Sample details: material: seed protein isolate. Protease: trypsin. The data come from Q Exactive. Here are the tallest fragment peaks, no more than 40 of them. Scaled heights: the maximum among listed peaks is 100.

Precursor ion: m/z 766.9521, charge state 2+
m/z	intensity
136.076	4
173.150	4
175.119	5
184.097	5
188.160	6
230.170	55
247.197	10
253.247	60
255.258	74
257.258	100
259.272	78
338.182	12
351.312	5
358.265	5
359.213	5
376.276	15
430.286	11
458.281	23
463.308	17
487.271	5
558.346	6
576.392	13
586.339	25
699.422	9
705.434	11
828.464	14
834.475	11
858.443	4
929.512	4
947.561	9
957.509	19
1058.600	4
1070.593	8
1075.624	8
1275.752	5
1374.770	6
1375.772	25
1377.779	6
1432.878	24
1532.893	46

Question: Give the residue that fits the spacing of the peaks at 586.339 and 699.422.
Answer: Difference 113.083, in line with leucine or isoleucine (L/I) (residue mass 113.084).

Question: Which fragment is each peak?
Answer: 230.17 (cleaved tag), 358.27 (y1-H2O), 376.28 (y1), 430.29 (a1), 458.28 (b1), 463.31 (y2), 558.35 (a2), 576.39 (y3), 586.34 (b2), 699.42 (b3), 705.43 (y4), 828.46 (b4), 834.48 (y5), 929.51 (a5), 947.56 (y6), 957.51 (b5), 1058.60 (y7-NH3), 1070.59 (b6), 1075.62 (y7), 1532.89 (prec)

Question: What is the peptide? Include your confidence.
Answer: (+229.16)-K(+100.02)QIEELSK(+229.16) [probable]

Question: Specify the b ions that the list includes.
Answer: b1, b2, b3, b4, b5 and b6.